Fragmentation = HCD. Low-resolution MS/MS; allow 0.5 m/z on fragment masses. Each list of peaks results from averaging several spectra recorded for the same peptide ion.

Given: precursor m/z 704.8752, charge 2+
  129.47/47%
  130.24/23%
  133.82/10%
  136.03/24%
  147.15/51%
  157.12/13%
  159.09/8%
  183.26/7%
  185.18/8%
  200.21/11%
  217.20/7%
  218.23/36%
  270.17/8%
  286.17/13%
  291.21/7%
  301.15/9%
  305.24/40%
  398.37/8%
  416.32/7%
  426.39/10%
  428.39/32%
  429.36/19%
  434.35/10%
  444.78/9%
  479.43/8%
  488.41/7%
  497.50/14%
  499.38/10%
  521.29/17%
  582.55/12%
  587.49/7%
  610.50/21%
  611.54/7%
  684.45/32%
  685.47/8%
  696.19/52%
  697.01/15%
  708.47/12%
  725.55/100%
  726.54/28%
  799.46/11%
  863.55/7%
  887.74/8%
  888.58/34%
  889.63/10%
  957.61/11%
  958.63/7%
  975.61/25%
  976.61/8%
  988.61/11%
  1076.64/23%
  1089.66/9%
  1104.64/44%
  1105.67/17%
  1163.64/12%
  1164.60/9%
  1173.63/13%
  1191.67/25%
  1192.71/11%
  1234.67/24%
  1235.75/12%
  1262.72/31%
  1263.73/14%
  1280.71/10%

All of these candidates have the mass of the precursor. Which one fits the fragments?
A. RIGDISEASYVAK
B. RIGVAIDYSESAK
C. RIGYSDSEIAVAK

The answer is B, RIGVAIDYSESAK. Series b and y, matched ions: 5 for A, 19 for B and 6 for C.

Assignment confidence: 99%
Fragment annotation: {"136.03": "Y immonium", "147.15": "y1+", "200.21": "y2-H2O+", "218.23": "y2+", "270.17": "b2+", "305.24": "y3+", "398.37": "a4+", "416.32": "y4-H2O+", "426.39": "b4+", "434.35": "y4+", "444.78": "b8++", "479.43": "b5-H2O+", "488.41": "b9++", "497.50": "b5+", "521.29": "y5+", "610.50": "b6+", "611.54": "b6+ M+1", "684.45": "y6+", "685.47": "y6+ M+1", "696.19": "precursor-H2O++", "708.47": "b7-NH3+", "725.55": "b7+", "726.54": "b7+ M+1", "799.46": "y7+", "888.58": "b8+", "889.63": "b8+ M+1", "957.61": "b9-H2O+", "975.61": "b9+", "976.61": "b9+ M+1", "1076.64": "a10+", "1104.64": "b10+", "1105.67": "b10+ M+1", "1163.64": "a11+", "1173.63": "b11-H2O+", "1191.67": "b11+", "1192.71": "b11+ M+1", "1234.67": "y12-H2O+ or a12+", "1262.72": "b12+", "1263.73": "b12+ M+1"}